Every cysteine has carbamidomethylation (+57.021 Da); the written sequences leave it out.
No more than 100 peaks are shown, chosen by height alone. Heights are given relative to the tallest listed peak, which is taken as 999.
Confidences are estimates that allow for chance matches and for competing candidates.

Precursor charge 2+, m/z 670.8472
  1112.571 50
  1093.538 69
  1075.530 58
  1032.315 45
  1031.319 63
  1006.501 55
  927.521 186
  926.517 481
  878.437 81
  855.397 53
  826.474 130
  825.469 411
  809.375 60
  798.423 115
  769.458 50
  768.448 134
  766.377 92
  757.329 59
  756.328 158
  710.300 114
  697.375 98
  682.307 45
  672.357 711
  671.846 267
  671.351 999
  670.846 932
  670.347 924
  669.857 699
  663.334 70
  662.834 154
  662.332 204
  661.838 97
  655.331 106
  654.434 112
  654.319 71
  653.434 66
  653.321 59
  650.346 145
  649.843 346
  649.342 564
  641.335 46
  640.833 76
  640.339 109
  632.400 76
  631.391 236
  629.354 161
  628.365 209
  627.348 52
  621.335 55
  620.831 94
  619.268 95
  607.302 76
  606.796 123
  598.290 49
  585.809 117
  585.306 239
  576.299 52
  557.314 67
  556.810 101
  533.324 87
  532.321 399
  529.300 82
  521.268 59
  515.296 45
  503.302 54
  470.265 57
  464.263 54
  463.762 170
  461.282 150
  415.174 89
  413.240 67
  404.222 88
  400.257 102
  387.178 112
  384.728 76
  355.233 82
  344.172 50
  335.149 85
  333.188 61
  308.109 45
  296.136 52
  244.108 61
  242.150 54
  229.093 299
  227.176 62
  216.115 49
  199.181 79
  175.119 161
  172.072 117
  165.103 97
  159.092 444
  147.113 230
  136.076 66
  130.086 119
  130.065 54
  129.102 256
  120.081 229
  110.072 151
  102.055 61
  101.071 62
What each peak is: H immonium 110.072, y1-H2O 129.102, y1-NH3 130.086, y1 147.113, W immonium 159.092, b2 172.072, int. GW-CO 216.115, b3 229.093, int. GW 244.108, int. TGH 296.136, y7^2+ 384.728, a4 387.178, y8^2+ 413.240, b4 415.174, y4 461.282, y9^2+ 463.762, y9^2+ 13C 464.263, y5-NH3 515.296, y5 532.321, y5 13C 533.324, y12^2+ 620.831, y12^2+ 13C 621.335, y6 631.391, p-H2O^2+ 661.838, p-NH3^2+ 662.332, p-NH3^2+ 13C 662.834, p-NH3^2+ 13C2 663.334, p^2+ 670.846, p^2+ 13C 671.351, a7 682.307, b7 710.300, y7 768.448, y7 13C 769.458, b8 809.375, y8 825.469, y8 13C 826.474, y9 926.517, y9 13C 927.521
Top hit: [+43.0058]-GAGWTGHVAGTRK
Estimated probability: 0.99
Mass error: +4.0 ppm; Share of listed intensity explained: 47%; Protein: Nicotinate-nucleotide pyrophosphorylase [carboxylating] (QPRT, Q15274); Location: 127-139; Species: Homo sapiens; Observed mass: 1339.680 Da; Order taken from the database: G10-R12

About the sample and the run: Species sampled: Homo sapiens. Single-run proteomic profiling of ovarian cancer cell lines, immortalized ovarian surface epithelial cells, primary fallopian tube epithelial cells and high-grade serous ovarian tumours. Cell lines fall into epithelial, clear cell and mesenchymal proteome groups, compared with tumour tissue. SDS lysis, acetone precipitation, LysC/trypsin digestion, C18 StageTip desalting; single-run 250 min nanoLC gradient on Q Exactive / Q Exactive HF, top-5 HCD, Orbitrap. Conditions of this sample: material: cell line; strain: SNU119. The sample was digested using trypsin. The fragmentation method was HCD.